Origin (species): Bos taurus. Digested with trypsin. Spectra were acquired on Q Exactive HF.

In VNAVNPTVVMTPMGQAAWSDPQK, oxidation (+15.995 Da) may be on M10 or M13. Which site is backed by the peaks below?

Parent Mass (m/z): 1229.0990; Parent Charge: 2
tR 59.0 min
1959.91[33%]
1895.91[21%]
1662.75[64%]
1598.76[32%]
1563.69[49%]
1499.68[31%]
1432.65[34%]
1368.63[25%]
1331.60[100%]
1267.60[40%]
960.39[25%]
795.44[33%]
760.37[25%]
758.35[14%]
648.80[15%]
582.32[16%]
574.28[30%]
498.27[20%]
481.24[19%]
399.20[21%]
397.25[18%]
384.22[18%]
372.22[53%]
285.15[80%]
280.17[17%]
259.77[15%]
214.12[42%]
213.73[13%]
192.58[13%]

The ion evidence from y12 at 1331.60 and y13 at 1432.65 matches a modified M13 and not a modification on M10. Result: site M13, VNAVNPTVVMTPM(ox)GQAAWSDPQK.

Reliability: 99%
Assigned peaks:
y12: 1331.60
b3: 285.15
y15: 1662.75
y3: 372.22
y14: 1563.69
b2: 214.12
y12-CH4SO: 1267.60
y13: 1432.65
b8: 795.44
y18: 1959.91
y15-CH4SO: 1598.76
y14-CH4SO: 1499.68
y5: 574.28
y6: 760.37
internal NAVN: 399.20
b5: 498.27
b5-NH3: 481.24
internal PTVV: 397.25
b4: 384.22